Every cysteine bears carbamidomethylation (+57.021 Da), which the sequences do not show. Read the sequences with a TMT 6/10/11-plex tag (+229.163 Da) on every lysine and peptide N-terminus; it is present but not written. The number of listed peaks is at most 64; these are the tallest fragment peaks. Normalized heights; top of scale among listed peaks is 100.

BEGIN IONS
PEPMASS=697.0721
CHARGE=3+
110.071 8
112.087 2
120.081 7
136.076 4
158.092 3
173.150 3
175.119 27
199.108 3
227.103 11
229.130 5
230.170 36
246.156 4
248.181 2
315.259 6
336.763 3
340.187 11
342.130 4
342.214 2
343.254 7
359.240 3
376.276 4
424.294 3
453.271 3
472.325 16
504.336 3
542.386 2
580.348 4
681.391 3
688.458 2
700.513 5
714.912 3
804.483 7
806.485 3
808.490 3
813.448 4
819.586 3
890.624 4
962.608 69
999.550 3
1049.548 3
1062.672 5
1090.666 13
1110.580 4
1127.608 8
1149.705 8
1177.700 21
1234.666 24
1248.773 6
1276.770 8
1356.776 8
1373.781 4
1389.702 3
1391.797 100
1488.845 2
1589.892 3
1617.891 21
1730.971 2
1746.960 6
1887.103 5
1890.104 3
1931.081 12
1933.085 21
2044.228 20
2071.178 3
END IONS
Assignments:
y(1) +R: 175.119
y(2) +A: 246.156
y(3) +I: 359.240
y(4) +I: 472.325
y(7) +DPE: 813.448
y(9) +SV: 999.550
y(10) +Q: 1127.608
y(12) +FD: 1389.702
y(13) +K: 1746.960
b(1) +I: 343.254
b(2) +K: 700.513
b(3) 2+ +F: 424.294
b(4) +D: 962.608
b(5) +Q: 1090.666
b(6) +S: 1177.700
b(7) +V: 1276.770
b(8) +D: 1391.797
b(9) +P: 1488.845
b(10) +E: 1617.891
b(11) +I: 1730.971
y(1)-NH3: 158.092
y(2)-NH3: 229.130
y(3)-NH3: 342.214
y(6)-NH3: 681.391
y(10)-NH3: 1110.580
b(6)-H2O 2+: 580.348
b(8)-H2O: 1373.781
a(1): 315.259
a(3): 819.586
a(5): 1062.672
a(6): 1149.705
a(7): 1248.773
a(10): 1589.892
int. PE-CO: 199.108
int. PE: 227.103
int. PEI: 340.187
int. DPE: 342.130
int. PEII: 453.271
imm(R-NH3): 112.087
imm(F): 120.081
whole tag: 230.170
Putative IDs:
- IKFDQSVDPEIIAR, probability 99%
Mass error: -1.9 ppm | Intensity explained: 75% | Cleavages seen: 13 of 13 | Protein: ATP-dependent zinc metalloprotease YME1L1 (YME1L1, Q96TA2) | Organism: Homo sapiens | Residues whose order the peaks leave open: none

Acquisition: Sample: Homo sapiens. The enzyme used for digestion was trypsin. Data acquired on Q Exactive HF-X. Fragment m/z values are singly charged equivalents where a charge could be assigned, and as recorded otherwise.